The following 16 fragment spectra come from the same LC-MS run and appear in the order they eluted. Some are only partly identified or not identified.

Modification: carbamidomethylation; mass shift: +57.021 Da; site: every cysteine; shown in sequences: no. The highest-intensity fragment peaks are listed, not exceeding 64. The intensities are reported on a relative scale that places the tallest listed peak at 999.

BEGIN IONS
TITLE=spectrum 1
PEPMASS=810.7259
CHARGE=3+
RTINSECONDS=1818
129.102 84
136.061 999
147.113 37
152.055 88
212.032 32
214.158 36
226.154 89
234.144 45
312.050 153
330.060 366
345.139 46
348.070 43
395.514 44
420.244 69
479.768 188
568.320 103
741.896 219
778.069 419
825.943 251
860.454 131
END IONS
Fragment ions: 147.113 = y1 +K, 234.144 = y2 +S, 420.244 = y4 +VS, 479.768 = y9^2+, 741.896 = y14^2+, 825.943 = y16^2+ +PA, 129.102 = y1-18, 860.454 = y17-98^2+, 778.069 = parent-98^3+
Putative peptide: TPDGNKS(+79.97)PAPKPSDLRPGDVSSK
Assignment confidence: fairly confident
Competing matches: nothing close
Formula: C99H165N30O39P
Monoisotopic mass: 2429.1588 Da
Explained intensity: 42%
Source protein: Caldesmon (CALD1, Q05682)
Taxon: Homo sapiens

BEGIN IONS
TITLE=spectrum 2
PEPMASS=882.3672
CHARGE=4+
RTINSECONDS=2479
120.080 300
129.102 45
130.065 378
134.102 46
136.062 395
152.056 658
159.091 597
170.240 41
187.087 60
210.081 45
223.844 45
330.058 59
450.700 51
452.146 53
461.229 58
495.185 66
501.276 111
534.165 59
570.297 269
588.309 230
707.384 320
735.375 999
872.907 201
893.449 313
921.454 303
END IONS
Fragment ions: 501.276 = b5, 588.309 = b6 +S, 735.375 = b7 +F, 921.454 = b8 +W, 461.229 = b8^2+, 129.102 = y1-18, 570.297 = b6-18, 707.384 = a7, 120.080 = F immonium, 159.091 = W immonium
Putative peptide: RSTGVSFWTQDSDENEQEQQSDTEEGS(+79.97)NKK
Assignment confidence: doubtful
Competing matches: RSTGVSFWTQDSDENEQEQQS(+79.97)DTEEGSNKK (doubtful); RSTGVSFWTQDS(+79.97)DENEQEQQSDTEEGSNKK (doubtful); RSTGVSFWTQDSDENEQEQQSDT(+79.97)EEGSNKK (doubtful)
Too few site-determining ions to place the modification firmly.

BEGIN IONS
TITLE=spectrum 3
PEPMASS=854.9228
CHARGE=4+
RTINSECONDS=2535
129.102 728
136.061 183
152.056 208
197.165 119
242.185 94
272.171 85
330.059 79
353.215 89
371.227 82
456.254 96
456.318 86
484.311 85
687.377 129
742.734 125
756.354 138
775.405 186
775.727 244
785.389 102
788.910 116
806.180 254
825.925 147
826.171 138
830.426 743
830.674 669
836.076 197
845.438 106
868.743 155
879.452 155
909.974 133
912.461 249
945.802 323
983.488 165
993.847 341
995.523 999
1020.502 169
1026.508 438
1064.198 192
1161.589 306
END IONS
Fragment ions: 272.171 = y2 +PR, 456.254 = y4 +PS, 785.389 = y7 +SNQ, 995.523 = y9 +PI, 868.743 = y23^3+, 242.185 = b2 +KI, 371.227 = b3 +E, 484.311 = b4 +I, 1161.589 = y11-98, 353.215 = b3-18, 456.318 = a4, 830.426 = parent-98^4+, 830.674 = parent-98^4+ M+1
Putative peptide: KIEITVEPSQRPGTAINRS(+79.97)PS(+79.97)PISNQPSPR
Assignment confidence: tentative
Competing matches: KIEITVEPS(+79.97)QRPGTAINRSPS(+79.97)PISNQPSPR (doubtful); KIEIT(+79.97)VEPSQRPGTAINRSPS(+79.97)PISNQPSPR (doubtful); KIEITVEPSQRPGT(+79.97)AINRSPS(+79.97)PISNQPSPR (doubtful)
Too few site-determining ions to place the modification firmly.

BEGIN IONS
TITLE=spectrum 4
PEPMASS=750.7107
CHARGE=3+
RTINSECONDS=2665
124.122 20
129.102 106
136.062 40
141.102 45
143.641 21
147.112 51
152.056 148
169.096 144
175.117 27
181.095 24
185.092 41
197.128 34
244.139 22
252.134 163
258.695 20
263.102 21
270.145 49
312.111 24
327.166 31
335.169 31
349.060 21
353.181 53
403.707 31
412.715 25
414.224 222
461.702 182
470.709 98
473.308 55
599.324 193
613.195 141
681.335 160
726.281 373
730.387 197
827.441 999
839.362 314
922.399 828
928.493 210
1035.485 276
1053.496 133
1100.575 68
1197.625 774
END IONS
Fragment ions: 147.112 = y1 +K, 473.308 = y4 +PTK, 730.387 = y6 +PC, 827.441 = y7 +P, 414.224 = y7^2+, 928.493 = y8 +T, 1100.575 = y10 +AT, 1197.625 = y11 +P, 599.324 = y11^2+, 244.139 = b2 +RS, 613.195 = b5 +S(+79.97)SD, 726.281 = b6 +L, 839.362 = b7 +I, 470.709 = b8^2+ +T, 1053.496 = b9 +L, 129.102 = y1-18, 922.399 = b8-18, 461.702 = b8-18^2+, 1035.485 = b9-18, 141.102 = internal PA-28, 169.096 = internal PA, 252.134 = internal PAT-18, 270.145 = internal PAT, 681.335 = internal PPCPTK
Putative peptide: RSS(+79.97)SDLITLPATTPPCPTKK
Assignment confidence: tentative
Competing matches: RSSS(+79.97)DLITLPATTPPCPTKK (tentative); RS(+79.97)SSDLITLPATTPPCPTKK (doubtful)
Too few site-determining ions to place the modification firmly.
Source protein: SH3 and PX domain-containing protein 2A (SH3PXD2A, Q5TCZ1)
Taxon: Homo sapiens

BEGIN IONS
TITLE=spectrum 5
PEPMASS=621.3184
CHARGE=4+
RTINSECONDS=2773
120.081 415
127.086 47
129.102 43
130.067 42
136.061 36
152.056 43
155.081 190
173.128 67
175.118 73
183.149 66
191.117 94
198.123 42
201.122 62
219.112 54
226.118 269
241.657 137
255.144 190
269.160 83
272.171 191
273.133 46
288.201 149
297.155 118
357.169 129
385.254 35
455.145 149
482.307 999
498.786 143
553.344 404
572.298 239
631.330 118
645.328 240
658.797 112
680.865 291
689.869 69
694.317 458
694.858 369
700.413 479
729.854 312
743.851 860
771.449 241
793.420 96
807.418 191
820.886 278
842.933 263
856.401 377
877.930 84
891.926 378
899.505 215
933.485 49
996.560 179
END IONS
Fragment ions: 175.118 = y1 +R, 272.171 = y2 +P, 385.254 = y3 +I, 482.307 = y4 +P, 241.657 = y4^2+, 553.344 = y5 +A, 700.413 = y6 +F, 771.449 = y7 +A, 899.505 = y9 +GA, 996.560 = y10 +P, 498.786 = y10^2+, 455.145 = b3 +MRS(+79.97), 658.797 = b12^2+, 694.317 = b13^2+ +A, 743.851 = b14^2+ +V, 820.886 = b16^2+ +PG, 856.401 = b17^2+ +A, 891.926 = b18^2+ +A, 255.144 = y2-17, 357.169 = b3-98, 645.328 = b13-98^2+, 694.858 = b14-98^2+, 807.418 = b17-98^2+, 842.933 = b18-98^2+, 127.086 = internal PG-28, 155.081 = internal PG, 191.117 = internal AF-28, 198.123 = internal PQ-28, 219.112 = internal AF, 226.118 = internal PQ, 297.155 = internal QPA, 120.081 = F immonium
Putative peptide: MRS(+79.97)PQPARPGSAAVPGAAFAPIPR
Assignment confidence: confident
Competing matches: nothing close
Formula: C106H173N34O31PS
Monoisotopic mass: 2481.2464 Da
Explained intensity: 81%
Source protein: Isoform 2 of Synaptopodin (SYNPO, Q8N3V7-2)
Taxon: Homo sapiens

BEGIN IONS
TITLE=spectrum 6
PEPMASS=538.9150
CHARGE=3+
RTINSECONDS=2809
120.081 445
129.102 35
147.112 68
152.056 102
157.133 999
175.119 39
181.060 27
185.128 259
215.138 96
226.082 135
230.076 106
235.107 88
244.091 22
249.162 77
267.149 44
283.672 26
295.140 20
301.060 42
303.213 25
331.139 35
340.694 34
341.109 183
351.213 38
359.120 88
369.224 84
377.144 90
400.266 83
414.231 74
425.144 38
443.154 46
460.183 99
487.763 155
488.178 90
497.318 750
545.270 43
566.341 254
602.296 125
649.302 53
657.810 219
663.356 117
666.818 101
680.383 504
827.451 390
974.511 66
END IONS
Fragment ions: 147.112 = y1 +K, 303.213 = y2 +R, 400.266 = y3 +P, 497.318 = y4 +P, 249.162 = y4^2+, 185.128 = b2 +AL, 129.102 = y1-18, 566.341 = y5-98, 283.672 = y5-98^2+, 680.383 = y6-98, 340.694 = y6-98^2+, 827.451 = y7-98, 414.231 = y7-98^2+, 974.511 = y8-98, 487.763 = y8-98^2+, 545.270 = y9-98^2+, 602.296 = y10-98^2+, 666.818 = y11-98^2+, 157.133 = a2, 226.082 = internal EN-18, 230.076 = internal ND, 244.091 = internal EN, 267.149 = internal FF-28, 295.140 = internal FF, 341.109 = internal END-18, 351.213 = internal PPR, 359.120 = internal END, 377.144 = internal NDF, 120.081 = F immonium
Putative peptide: ALENDFFNS(+79.97)PPRK
Assignment confidence: confident
Competing matches: nothing close
Formula: C69H104N19O24P
Monoisotopic mass: 1613.7239 Da
Explained intensity: 82%

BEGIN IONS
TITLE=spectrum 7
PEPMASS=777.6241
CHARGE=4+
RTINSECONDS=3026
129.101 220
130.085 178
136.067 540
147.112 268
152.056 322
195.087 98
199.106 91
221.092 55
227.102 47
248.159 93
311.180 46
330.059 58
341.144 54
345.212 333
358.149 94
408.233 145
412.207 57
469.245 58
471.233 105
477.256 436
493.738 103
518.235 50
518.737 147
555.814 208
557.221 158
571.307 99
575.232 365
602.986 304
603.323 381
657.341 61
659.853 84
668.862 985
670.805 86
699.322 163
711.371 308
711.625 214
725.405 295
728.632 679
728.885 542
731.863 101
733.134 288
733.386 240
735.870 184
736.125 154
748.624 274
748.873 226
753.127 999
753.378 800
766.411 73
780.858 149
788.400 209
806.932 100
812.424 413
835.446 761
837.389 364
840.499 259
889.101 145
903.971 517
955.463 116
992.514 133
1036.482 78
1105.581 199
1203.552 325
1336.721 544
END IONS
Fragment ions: 147.112 = y1 +K, 248.159 = y2 +T, 345.212 = y3 +P, 571.307 = y5 +PE, 555.814 = y10^2+, 1336.721 = y12 +PE, 668.862 = y12^2+, 725.405 = y13^2+ +L, 806.932 = y14^2+ +Y, 835.446 = y15^2+ +G, 903.971 = y16^2+ +H, 602.986 = y16^3+, 657.341 = y17^3+ +Y, 812.424 = y22^3+, 735.870 = y26^4+, 129.101 = y1-18, 130.085 = y1-17, 659.853 = y12-18^2+, 575.232 = b5-98, 1203.552 = b11-98, 670.805 = b12-98^2+, 699.322 = b13-98^2+, 780.858 = b14-98^2+, 837.389 = b15-98^2+, 753.127 = parent-98^4+, 195.087 = internal HG, 199.106 = internal PT, 221.092 = internal GY, 227.102 = internal PE, 341.144 = internal PEN, 358.149 = internal YHG, 471.233 = internal LYHG, 603.323 = y16^3+ M+1, 736.125 = y26^4+ M+1, 753.378 = parent-98^4+ M+1
Putative peptide: S(+79.97)PART(+79.97)PPASLYHGYLPENGVLRPEPTK
Assignment confidence: fairly confident
Competing matches: nothing close
Formula: C133H209N37O45P2
Monoisotopic mass: 3106.4679 Da
Explained intensity: 62%
Source protein: Synaptopodin (SYNPO, Q8N3V7)
Taxon: Homo sapiens

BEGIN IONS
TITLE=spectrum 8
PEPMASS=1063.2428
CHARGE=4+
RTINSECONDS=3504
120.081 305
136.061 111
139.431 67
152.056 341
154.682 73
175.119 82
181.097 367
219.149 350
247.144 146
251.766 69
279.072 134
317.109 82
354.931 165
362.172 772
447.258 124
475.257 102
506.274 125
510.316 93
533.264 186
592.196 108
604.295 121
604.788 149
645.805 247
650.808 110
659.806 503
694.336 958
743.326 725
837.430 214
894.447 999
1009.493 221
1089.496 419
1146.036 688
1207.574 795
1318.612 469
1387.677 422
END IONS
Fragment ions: 175.119 = y1 +R, 506.274 = y4 +TVM, 837.430 = y7 +PSF, 894.447 = y8 +G, 1009.493 = y9 +D, 1207.574 = y11 +PT, 604.295 = y11^2+, 743.326 = y13^2+ +PT(+79.97), 247.144 = b2 +FV, 362.172 = b3 +D, 475.257 = b4 +I, 645.805 = y12-98^2+, 1387.677 = y13-98, 694.336 = y13-98^2+, 1089.496 = b20-17^2+, 219.149 = a2, 447.258 = a4, 120.081 = F immonium
Putative peptide: FVDIPQLGVSDKENNSAHNEQNSQIPT(+79.97)PTDGPSFTVMR
Assignment confidence: fairly confident
Competing matches: nothing close
Formula: C178H278N51O66PS
Monoisotopic mass: 4248.9423 Da
Explained intensity: 66%
Source protein: Cordon-bleu protein-like 1 (COBLL1, Q53SF7)
Taxon: Homo sapiens

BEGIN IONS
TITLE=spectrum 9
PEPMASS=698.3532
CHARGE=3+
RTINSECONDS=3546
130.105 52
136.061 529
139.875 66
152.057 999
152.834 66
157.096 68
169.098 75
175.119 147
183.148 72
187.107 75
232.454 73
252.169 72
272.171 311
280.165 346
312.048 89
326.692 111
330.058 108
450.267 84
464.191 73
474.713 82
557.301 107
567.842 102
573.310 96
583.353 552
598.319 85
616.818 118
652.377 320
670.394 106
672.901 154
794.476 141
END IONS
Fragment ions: 175.119 = y1 +R, 272.171 = y2 +P, 583.353 = y5 +PTI, 573.310 = y10^2+, 616.818 = y11^2+ +S, 187.107 = b2 +VS, 652.377 = y6-98, 326.692 = y6-98^2+, 567.842 = y11-98^2+, 672.901 = y13-98^2+, 169.098 = b2-18
Putative peptide: VSSPLS(+79.97)PLSPGIKS(+79.97)PTIPR
Assignment confidence: tentative
Competing matches: VSS(+79.97)PLSPLSPGIKS(+79.97)PTIPR (doubtful)
Too few site-determining ions to place the modification firmly.

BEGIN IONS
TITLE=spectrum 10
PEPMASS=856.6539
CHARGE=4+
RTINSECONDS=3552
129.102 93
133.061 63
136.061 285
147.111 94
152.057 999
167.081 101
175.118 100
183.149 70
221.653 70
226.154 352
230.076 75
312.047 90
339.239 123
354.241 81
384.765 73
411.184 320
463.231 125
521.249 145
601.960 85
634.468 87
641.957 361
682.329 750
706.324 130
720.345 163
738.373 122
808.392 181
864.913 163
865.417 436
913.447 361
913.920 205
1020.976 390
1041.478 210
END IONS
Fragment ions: 175.118 = y1 +R, 720.345 = y6, 1041.478 = y9 +PSH, 521.249 = y9^2+, 682.329 = y12^2+ +PPQ, 641.957 = y17^3+, 339.239 = b3 +LPK, 864.913 = y16-98^2+, 913.447 = y17-98^2+, 183.149 = a2, 411.184 = internal PPTD
Putative peptide: LPKPPTDPLGAVFS(+79.97)PPQAS(+79.97)PPQPSHGLQSCR
Assignment confidence: tentative
Competing matches: LPKPPT(+79.97)DPLGAVFSPPQAS(+79.97)PPQPSHGLQSCR (doubtful)
Too few site-determining ions to place the modification firmly.

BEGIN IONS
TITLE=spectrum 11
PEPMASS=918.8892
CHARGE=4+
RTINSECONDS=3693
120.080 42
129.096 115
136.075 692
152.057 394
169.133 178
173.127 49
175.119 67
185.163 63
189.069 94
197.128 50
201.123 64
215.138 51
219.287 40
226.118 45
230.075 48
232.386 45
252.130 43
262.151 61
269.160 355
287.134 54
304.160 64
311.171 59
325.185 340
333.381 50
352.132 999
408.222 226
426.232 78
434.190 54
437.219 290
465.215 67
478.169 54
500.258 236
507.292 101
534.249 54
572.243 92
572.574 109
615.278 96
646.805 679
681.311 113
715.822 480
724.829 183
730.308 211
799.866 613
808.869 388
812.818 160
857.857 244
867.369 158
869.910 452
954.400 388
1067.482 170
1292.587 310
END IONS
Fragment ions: 175.119 = y1 +R, 262.151 = y2 +S, 500.258 = y4 +TH, 615.278 = y5 +D, 730.308 = y6 +D, 867.369 = y7 +H, 434.190 = y7^2+, 954.400 = y8 +S, 1067.482 = y9 +L, 534.249 = y9^2+, 1292.587 = y11 +PQ, 646.805 = y11^2+, 857.857 = y15^2+, 572.243 = y15^3+, 189.069 = b2 +MG, 352.132 = b3 +Y, 465.215 = b4 +L, 681.311 = y12-98^2+, 724.829 = y13-98^2+, 808.869 = y15-98^2+, 437.219 = a4, 169.133 = internal PV-28, 173.127 = internal TV-28, 197.128 = internal PV, 201.123 = internal TV, 226.118 = internal PQ, 230.075 = internal DN, 325.185 = internal PVQ, 426.232 = internal PVQT, 136.075 = Y immonium, 572.574 = y15^3+ M+1
Putative peptide: MGYLPVQTVLEGDNMET(+79.97)PASS(+79.97)PQLSHDDTHSR
Assignment confidence: tentative
Competing matches: MGYLPVQT(+79.97)VLEGDNMETPASS(+79.97)PQLSHDDTHSR (doubtful)
Too few site-determining ions to place the modification firmly.
Source protein: Isoform 9 of Dystrophin (DMD, P11532-15)
Taxon: Homo sapiens

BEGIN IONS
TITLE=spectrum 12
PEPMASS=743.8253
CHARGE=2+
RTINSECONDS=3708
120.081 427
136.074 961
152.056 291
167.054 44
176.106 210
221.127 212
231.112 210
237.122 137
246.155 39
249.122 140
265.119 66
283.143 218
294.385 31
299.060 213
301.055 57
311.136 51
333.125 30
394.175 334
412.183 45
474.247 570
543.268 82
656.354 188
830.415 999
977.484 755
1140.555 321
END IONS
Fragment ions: 246.155 = y2 +AR, 474.247 = y4 +PM, 249.122 = b2 +FT, 412.183 = b3 +Y, 543.268 = y5-98, 656.354 = y6-98, 830.415 = y8-98, 977.484 = y9-98, 1140.555 = y10-98, 231.112 = b2-18, 394.175 = b3-18, 221.127 = a2, 237.122 = internal TY-28, 265.119 = internal TY, 120.081 = F immonium, 136.074 = Y immonium
Putative peptide: FTYFSSLS(+79.97)PMAR
Assignment confidence: confident
Competing matches: nothing close
Formula: C65H96N15O21PS
Monoisotopic mass: 1485.6364 Da
Explained intensity: 83%
Source protein: Uncharacterized protein C1orf198 (C1orf198, Q9H425)
Taxon: Homo sapiens

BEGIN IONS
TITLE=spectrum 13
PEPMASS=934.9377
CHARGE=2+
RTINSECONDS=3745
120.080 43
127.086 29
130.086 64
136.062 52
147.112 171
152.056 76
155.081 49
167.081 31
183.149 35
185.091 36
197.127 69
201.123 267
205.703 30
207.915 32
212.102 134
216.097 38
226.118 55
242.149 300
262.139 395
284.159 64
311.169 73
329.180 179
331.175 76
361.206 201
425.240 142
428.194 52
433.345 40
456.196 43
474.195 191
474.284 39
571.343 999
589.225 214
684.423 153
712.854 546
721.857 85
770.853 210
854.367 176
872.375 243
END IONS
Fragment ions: 147.112 = y1 +K, 262.139 = y2 +D, 361.206 = y3 +V, 571.343 = y5 +PL, 684.423 = y6 +L, 770.853 = y14^2+, 242.149 = b3 +GAL, 329.180 = b4 +S, 130.086 = y1-17, 721.857 = y14-98^2+, 311.169 = b4-18, 127.086 = internal PG-28, 155.081 = internal PG, 167.081 = internal SP-18, 185.091 = internal SP, 201.123 = internal LS, 212.102 = internal PGG, 425.240 = internal PLVD, 474.195 = internal PGGFD, 589.225 = internal PGGFDD, 120.080 = F immonium
Putative peptide: GALSPGGFDDS(+79.97)TLPLVDK
Assignment confidence: leaning
Competing matches: GALSPGGFDDST(+79.97)LPLVDK (doubtful)
Too few site-determining ions to place the modification firmly.
Source protein: Splicing regulator ARVCF (ARVCF, O00192)
Taxon: Homo sapiens

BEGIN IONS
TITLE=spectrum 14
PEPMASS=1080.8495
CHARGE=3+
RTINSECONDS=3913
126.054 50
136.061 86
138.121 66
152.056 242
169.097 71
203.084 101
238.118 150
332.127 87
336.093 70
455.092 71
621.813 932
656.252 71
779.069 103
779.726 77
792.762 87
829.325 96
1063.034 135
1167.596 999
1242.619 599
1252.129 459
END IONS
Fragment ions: 1242.619 = y10, 621.813 = y10^2+, 1063.034 = y18^2+, 203.084 = b2 +MA, 332.127 = b3 +E, 169.097 = internal AP, 336.093 = internal PAS(+79.97)
Putative peptide: MAEAPAS(+79.97)PAPLSPLEVELDPEFEPQSRPR
Assignment confidence: tentative
Competing matches: nothing close

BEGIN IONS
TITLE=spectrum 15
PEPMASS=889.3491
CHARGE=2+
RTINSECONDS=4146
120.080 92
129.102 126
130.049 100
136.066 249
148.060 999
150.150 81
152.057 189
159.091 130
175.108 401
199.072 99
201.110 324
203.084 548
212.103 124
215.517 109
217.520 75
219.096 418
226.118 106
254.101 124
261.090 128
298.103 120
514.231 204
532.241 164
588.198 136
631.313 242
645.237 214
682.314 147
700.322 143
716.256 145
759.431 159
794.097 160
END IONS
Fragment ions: 148.060 = y1 +E, 219.096 = y2 +A, 203.084 = b2 +AM, 532.241 = b5 +ESL, 631.313 = b6 +V, 130.049 = y1-18, 514.231 = b5-18, 700.322 = b7-98, 261.090 = internal ME
Putative peptide: AMESLVS(+79.97)VMTDEEGAE
Assignment confidence: tentative
Competing matches: AMESLVSVMT(+79.97)DEEGAE (doubtful)
Too few site-determining ions to place the modification firmly.

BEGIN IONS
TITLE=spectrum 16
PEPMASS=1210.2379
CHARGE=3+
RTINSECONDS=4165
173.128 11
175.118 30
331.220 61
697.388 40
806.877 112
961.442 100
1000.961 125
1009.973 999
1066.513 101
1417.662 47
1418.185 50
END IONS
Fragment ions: 175.118 = y1 +R, 331.220 = y2 +R, 806.877 = y14^2+, 961.442 = y17^2+ +PPD, 1009.973 = y18^2+ +P, 1066.513 = y19^2+ +I, 1417.662 = y26^2+, 1000.961 = y18-18^2+, 697.388 = b7-98
Putative peptide: S(+79.97)ISTVNLSENSSVVIPPPDYLECLSMGAAADRR
Assignment confidence: doubtful
Competing matches: SIS(+79.97)TVNLSENSSVVIPPPDYLECLSMGAAADRR (doubtful); SIST(+79.97)VNLSENSSVVIPPPDYLECLSMGAAADRR (doubtful)
Too few site-determining ions to place the modification firmly.

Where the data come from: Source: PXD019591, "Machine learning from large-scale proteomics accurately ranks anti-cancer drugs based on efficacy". The sample originates from Homo sapiens. The protein sample was treated with trypsin for digestion. Data acquired on Q Exactive Plus.